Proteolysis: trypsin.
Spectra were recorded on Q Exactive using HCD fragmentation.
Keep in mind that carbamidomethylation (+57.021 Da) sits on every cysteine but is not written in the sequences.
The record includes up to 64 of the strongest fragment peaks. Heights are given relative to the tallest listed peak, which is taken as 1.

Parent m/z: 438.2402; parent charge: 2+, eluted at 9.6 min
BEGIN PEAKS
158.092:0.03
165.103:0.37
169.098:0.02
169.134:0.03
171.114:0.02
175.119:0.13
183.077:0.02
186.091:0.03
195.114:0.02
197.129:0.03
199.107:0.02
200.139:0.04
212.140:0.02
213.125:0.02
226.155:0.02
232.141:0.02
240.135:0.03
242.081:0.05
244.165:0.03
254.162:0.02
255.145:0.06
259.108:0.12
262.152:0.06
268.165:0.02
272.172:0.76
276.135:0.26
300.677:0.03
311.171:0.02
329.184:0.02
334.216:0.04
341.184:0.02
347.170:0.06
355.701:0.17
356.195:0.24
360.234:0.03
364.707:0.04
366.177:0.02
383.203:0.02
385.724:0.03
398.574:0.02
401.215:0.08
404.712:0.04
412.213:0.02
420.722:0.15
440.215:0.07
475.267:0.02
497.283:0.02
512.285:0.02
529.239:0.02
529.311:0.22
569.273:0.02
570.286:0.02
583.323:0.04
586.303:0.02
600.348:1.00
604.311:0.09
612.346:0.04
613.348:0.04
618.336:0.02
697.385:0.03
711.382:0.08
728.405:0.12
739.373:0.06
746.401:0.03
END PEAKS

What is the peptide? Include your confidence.
FQAKEPR (prob. 99%)

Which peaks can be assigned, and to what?
175.119 → y1
272.172 → y2
401.215 → y3
529.311 → y4
600.348 → y5
300.677 → y5++
728.405 → y6
364.707 → y6++
276.135 → b2
347.170 → b3
475.267 → b4
604.311 → b5
158.092 → y1-NH3
254.162 → y2-H2O
255.145 → y2-NH3
383.203 → y3-H2O
512.285 → y4-NH3
583.323 → y5-NH3
711.382 → y6-NH3
355.701 → y6-H2O++
356.195 → y6-NH3++
259.108 → b2-NH3
586.303 → b5-H2O
200.139 → int(AK)
311.171 → int(AKE-H2O)
329.184 → int(AKE)

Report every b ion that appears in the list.
b2, b3, b4 and b5.